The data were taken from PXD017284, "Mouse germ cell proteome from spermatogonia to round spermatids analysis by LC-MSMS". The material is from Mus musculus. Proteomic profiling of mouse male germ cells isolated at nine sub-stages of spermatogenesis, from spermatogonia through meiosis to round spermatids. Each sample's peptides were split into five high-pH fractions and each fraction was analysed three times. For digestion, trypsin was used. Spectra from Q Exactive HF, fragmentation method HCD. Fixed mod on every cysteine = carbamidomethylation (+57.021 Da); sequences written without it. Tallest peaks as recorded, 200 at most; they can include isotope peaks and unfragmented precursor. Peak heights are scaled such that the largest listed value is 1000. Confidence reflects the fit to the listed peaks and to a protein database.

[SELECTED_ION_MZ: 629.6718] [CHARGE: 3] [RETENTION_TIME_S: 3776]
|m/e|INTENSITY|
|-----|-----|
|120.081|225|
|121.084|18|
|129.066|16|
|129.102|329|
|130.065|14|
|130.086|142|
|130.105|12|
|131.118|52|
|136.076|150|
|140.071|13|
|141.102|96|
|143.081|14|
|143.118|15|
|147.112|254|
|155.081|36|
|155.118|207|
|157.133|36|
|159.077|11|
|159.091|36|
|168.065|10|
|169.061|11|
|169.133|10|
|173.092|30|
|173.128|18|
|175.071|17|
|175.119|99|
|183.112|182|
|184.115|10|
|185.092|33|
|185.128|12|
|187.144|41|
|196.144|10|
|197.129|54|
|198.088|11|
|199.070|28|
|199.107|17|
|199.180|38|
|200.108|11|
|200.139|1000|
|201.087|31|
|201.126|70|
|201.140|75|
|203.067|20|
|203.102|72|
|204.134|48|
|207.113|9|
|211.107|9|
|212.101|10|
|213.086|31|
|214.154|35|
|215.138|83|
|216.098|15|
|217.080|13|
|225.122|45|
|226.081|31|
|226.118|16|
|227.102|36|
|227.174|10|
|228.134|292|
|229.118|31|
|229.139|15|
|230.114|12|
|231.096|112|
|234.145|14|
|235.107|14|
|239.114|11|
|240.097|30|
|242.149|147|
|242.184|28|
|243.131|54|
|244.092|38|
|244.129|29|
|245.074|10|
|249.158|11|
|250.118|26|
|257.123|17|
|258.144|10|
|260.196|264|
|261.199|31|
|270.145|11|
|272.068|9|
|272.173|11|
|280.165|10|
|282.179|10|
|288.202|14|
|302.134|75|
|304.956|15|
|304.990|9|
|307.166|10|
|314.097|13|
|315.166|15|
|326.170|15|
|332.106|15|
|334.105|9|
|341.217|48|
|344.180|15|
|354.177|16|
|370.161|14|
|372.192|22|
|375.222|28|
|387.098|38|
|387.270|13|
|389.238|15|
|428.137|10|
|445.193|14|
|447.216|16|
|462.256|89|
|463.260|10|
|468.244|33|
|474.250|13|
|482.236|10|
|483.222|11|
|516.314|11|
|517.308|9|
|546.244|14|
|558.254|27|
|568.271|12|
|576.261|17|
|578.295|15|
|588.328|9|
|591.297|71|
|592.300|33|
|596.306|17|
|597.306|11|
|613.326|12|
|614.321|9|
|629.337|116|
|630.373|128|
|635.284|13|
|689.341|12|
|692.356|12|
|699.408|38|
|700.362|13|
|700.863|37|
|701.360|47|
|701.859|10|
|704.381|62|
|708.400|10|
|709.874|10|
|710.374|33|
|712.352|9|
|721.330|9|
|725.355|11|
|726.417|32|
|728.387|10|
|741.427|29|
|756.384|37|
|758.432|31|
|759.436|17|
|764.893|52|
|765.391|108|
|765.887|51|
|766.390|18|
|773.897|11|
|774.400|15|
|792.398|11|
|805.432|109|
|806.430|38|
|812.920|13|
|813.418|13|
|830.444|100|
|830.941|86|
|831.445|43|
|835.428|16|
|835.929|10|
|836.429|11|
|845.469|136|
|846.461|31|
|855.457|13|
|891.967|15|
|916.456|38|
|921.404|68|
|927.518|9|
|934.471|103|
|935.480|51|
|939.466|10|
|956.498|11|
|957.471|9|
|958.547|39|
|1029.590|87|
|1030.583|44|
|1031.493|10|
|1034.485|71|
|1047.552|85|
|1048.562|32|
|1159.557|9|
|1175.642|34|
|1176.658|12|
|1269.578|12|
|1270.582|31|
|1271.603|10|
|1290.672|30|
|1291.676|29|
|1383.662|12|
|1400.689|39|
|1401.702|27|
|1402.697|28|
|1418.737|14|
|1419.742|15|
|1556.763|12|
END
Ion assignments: 147.112 y1, 260.196 y2, 375.222 y3, 462.256 y4, 591.297 y5, 704.381 y6, 805.432 y7, 934.471 y8, 1047.552 y9, 1175.642 y10, 588.328 y10++, 1290.672 y11, 1418.737 y12, 709.874 y12++, 773.897 y13++, 830.444 y14++, 228.134 b2, 341.217 b3, 712.352 b6, 129.102 y1-H2O, 130.086 y1-NH3, 242.184 y2-H2O, 344.180 y6-NH3++, 916.456 y8-H2O, 700.863 y12-H2O++, 701.360 y12-NH3++, 764.893 y13-H2O++, 765.391 y13-NH3++, 211.107 b2-NH3, 200.139 a2, 175.071 internal SD-CO, 187.144 internal TL-CO, 197.129 internal TL-H2O, 199.070 internal ES-H2O, 199.180 internal II-CO, 203.067 internal SD, 203.102 internal ET-CO, 213.086 internal ET-H2O, 214.154 internal IQ-CO, 215.138 internal TL, 216.098 internal QD-CO, 217.080 internal ES, 227.174 internal II, 229.118 internal DI, 231.096 internal ET, 242.149 internal IQ, 244.092 internal QD, 244.129 internal DK, 257.123 internal QQ, 314.097 internal ESD-H2O, 332.106 internal ESD, 445.193 internal LESD, 130.105 y1-H2O iso1, 201.140 a2 iso1, 229.139 b2 iso1, 261.199 y2 iso1, 463.260 y4 iso1, 592.300 y5 iso1, 701.859 y12-NH3++ iso1, 765.887 y13-NH3++ iso1, 766.390 y13-NH3++ iso2, 774.400 y13++ iso1, 806.430 y7 iso1, 830.941 y14++ iso1, 831.445 y14++ iso2, 935.480 y8 iso1, 1048.562 y9 iso1, 1291.676 y11 iso1, 1419.742 y12 iso1
Candidate sequences:
- NIIQQDKLETLESDIK (confidence 0.99)
Modifications: none
Formula: C81H139N21O30
Calculated mass: 1885.9997 Da
Precursor error: -3.2 ppm
Backbone bonds with an ion: 14 of 15
Protein: Phosphatidylinositol 4-phosphate 3-kinase C2 domain-containing subunit alpha (Pik3c2a, Q61194)
Stretches of unproven order: N1-I2